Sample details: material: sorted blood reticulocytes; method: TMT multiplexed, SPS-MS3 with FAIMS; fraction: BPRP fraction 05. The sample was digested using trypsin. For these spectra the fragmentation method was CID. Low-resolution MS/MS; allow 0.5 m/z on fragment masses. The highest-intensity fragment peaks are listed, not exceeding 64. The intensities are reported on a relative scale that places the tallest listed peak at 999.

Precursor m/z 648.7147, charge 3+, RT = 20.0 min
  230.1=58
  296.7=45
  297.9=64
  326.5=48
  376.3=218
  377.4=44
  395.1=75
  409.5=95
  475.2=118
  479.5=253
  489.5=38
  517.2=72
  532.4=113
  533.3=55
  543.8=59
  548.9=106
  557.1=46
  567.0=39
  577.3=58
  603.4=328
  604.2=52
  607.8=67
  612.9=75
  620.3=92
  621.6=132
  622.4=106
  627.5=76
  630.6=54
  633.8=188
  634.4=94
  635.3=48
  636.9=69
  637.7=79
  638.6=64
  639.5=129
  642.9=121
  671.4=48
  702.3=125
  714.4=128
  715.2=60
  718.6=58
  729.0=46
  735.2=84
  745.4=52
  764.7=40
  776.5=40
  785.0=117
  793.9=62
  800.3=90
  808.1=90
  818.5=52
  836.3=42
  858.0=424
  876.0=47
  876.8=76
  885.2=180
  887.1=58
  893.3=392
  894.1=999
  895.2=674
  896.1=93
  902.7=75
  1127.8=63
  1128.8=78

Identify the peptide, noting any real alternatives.
(tmt)-TSVGSRPQAEVAGVK(tmt) (confidence 99%)

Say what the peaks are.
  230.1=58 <n/a>
  296.7=45 <n/a>
  297.9=64 <n/a>
  326.5=48 <n/a>
  376.3=218 <y1>
  377.4=44 <y1+i>
  395.1=75 <n/a>
  409.5=95 <b6(2+)>
  475.2=118 <y2>
  479.5=253 <n/a>
  489.5=38 <n/a>
  517.2=72 <b3>
  532.4=113 <y3>
  533.3=55 <n/a>
  543.8=59 <n/a>
  548.9=106 <n/a>
  557.1=46 <n/a>
  567.0=39 <n/a>
  577.3=58 <n/a>
  603.4=328 <y4>
  604.2=52 <y4+i>
  607.8=67 <n/a>
  612.9=75 <n/a>
  620.3=92 <n/a>
  621.6=132 <b10(2+)>
  622.4=106 <n/a>
  627.5=76 <n/a>
  630.6=54 <n/a>
  633.8=188 <n/a>
  634.4=94 <n/a>
  635.3=48 <n/a>
  636.9=69 <n/a>
  637.7=79 <n/a>
  638.6=64 <n/a>
  639.5=129 <n/a>
  642.9=121 <n/a>
  671.4=48 <b11(2+)>
  702.3=125 <y5>
  714.4=128 <y12(2+)>
  715.2=60 <n/a>
  718.6=58 <n/a>
  729.0=46 <n/a>
  735.2=84 <b13(2+)>
  745.4=52 <n/a>
  764.7=40 <n/a>
  776.5=40 <n/a>
  785.0=117 <b14(2+)>
  793.9=62 <n/a>
  800.3=90 <b6-17>
  808.1=90 <n/a>
  818.5=52 <n/a>
  836.3=42 <n/a>
  858.0=424 <n/a>
  876.0=47 <n/a>
  876.8=76 <n/a>
  885.2=180 <n/a>
  887.1=58 <n/a>
  893.3=392 <n/a>
  894.1=999 <n/a>
  895.2=674 <n/a>
  896.1=93 <n/a>
  902.7=75 <y7>
  1127.8=63 <y9>
  1128.8=78 <n/a>

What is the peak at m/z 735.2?
m/z 735.2 is b13(2+): the first 13 residues (TSVGSRPQAEVAG), charge 2+.

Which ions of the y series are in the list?
y1, y2, y3, y4, y5, y7, y9 and y12.

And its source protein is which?
MICAL-like protein 2 (Micall2, Q3TN34, Mus musculus), residues 665 to 679.